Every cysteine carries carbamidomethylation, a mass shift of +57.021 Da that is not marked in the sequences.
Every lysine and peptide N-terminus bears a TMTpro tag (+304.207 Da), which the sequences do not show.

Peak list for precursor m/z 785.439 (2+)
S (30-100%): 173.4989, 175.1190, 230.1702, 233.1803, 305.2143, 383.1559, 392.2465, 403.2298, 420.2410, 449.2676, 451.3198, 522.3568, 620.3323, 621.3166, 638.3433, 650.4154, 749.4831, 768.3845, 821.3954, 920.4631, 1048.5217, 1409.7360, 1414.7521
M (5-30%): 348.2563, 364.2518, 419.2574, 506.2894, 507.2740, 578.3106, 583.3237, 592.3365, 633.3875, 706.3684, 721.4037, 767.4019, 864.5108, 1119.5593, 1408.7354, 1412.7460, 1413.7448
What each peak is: 305.2143 -> tag ion, 392.2465 -> a1, 420.2410 -> b1, 451.3198 -> y1, 507.2740 -> b2, 522.3568 -> y2, 578.3106 -> b3, 633.3875 -> y3-NH3, 650.4154 -> y3, 706.3684 -> b4, 749.4831 -> y4, 821.3954 -> b5, 864.5108 -> y5, 920.4631 -> b6, 1048.5217 -> b7, 1119.5593 -> b8
Peptide call: DSAQDVQAK (99%)
PTMs: only the fixed ones; Elemental formula: C54[13C]14H114N14[15N]4O23; Calculated mass: 1568.8655 Da; Matched intensity: 44%; Protein match: Protein flightless-1 homolog (Flii, Q5RKI5); Species: Rattus norvegicus; Order not shown by the fragments: none

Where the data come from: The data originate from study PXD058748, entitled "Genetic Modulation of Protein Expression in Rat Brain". The sample analysed here came from Rattus norvegicus. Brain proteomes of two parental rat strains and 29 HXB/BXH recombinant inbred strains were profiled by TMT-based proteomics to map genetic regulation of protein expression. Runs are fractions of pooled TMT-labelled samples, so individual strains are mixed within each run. Experimental condition: material: whole brain. The digest was prepared with trypsin. Precursors were fragmented using HCD; instrument: Orbitrap Fusion.